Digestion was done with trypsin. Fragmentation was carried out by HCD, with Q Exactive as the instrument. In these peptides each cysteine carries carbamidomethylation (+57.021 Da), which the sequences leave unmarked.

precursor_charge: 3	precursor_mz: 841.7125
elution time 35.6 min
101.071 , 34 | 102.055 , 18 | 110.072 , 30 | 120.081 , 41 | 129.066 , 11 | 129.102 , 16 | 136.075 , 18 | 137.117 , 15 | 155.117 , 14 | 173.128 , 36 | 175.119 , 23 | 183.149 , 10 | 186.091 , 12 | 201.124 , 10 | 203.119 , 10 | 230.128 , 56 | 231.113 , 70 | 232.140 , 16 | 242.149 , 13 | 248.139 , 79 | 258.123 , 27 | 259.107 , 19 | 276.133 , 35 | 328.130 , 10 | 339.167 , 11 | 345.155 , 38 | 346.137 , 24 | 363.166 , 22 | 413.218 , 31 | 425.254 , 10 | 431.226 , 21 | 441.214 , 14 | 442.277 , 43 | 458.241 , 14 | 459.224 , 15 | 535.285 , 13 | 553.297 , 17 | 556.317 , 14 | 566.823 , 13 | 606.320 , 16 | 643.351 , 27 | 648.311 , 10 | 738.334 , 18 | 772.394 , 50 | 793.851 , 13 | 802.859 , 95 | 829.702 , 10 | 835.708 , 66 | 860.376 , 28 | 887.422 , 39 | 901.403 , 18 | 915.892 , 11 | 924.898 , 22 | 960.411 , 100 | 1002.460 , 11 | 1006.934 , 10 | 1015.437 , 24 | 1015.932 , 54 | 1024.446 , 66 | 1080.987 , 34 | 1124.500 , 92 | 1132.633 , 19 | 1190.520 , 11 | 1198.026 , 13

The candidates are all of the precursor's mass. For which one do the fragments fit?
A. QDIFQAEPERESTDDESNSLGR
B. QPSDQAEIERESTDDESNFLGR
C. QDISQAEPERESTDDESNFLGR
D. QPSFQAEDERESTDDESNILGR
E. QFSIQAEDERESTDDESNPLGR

E (QFSIQAEDERESTDDESNPLGR).

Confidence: 99%
Matched peaks:
- y17++, 960.411
- y14++, 802.859
- y20++, 1124.500
- a2, 248.139
- precursor-H2O+++, 835.708
- y18++, 1024.446
- y18-NH3++, 1015.932
- y7, 772.394
- y4, 442.277
- imm F, 120.081
- y8, 887.422
- b3-H2O, 345.155
- SI-CO internal, 173.128
- b2, 276.133
- y19++, 1080.987
- a1, 101.071
- y15++, 860.376
- b2-H2O, 258.123
- y6, 643.351
- b3-NH3, 346.137
- y18-H2O++, 1015.437
- y1, 175.119
- b3, 363.166
- y16++, 924.898
- b2-NH3, 259.107
- y13++, 738.334
- b8-H2O, 901.403
- imm E, 102.055
- y2, 232.140
- b4-NH3, 459.224
- b4-H2O, 458.241
- y5, 556.317
- y14-H2O++, 793.851
- IQ internal, 242.149
- y21++, 1198.026
- y16-H2O++, 915.892
- y9, 1002.460
- y11, 1190.520
- SI internal, 201.124
- y4-NH3, 425.254